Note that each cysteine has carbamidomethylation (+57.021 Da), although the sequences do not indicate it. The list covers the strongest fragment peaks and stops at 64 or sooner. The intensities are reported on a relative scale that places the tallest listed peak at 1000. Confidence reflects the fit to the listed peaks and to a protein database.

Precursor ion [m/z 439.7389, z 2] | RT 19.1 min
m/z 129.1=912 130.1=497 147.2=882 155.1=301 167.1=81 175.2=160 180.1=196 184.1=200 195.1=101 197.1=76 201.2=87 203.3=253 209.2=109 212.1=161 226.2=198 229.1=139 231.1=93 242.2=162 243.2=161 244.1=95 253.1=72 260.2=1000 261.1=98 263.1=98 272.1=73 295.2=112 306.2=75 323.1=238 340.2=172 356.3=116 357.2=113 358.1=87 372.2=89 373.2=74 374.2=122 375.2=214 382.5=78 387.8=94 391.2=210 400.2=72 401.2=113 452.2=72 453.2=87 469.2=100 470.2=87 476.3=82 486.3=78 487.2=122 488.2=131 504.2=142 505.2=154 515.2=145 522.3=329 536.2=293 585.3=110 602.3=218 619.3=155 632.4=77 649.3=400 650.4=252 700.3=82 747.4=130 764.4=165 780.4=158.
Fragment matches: 147.2: y1 +K, 260.2: y2 +L, 375.2: y3 +D, 522.3: y4 +F, 650.4: y5 +K, 764.4: y6 +N, 229.1: b2 +NN, 504.2: b4 +KF, 619.3: b5 +D, 129.1: y1-H2O, 242.2: y2-H2O, 632.4: y5-H2O, 747.4: y6-NH3, 212.1: b2-NH3, 340.2: b3-NH3, 486.3: b4-H2O, 487.2: b4-NH3, 602.3: b5-NH3
What it could be:
1. NNKFDLK: 99%
Modifications: none
Molecular formula: C39H63N11O12
Calculated mass: 877.4658 Da
Error: -2.9 ppm
Intensity explained: 45%
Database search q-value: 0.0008
Source protein: Hepatocyte growth factor receptor (MET, P08581)
Position in protein: 593-599
Species: Homo sapiens
Measured neutral mass: 877.463 Da
Order not fixed by the main ion series: none

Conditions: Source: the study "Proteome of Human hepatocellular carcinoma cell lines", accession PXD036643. Sample from Homo sapiens. Experimental condition: run type: fraction series; strain: HCCLM3; material: cultured cells; health: hepatocellular carcinoma; medium: DMEM with 10% fetal bovine serum; extract: whole-cell lysate tryptic peptides, high-pH reversed-phase fractionated; fraction: 3. Enzyme used for proteolysis: trypsin. MS2 spectra: HCD, acquired on Q Exactive HF. Fragment m/z values are accurate only to about 0.5.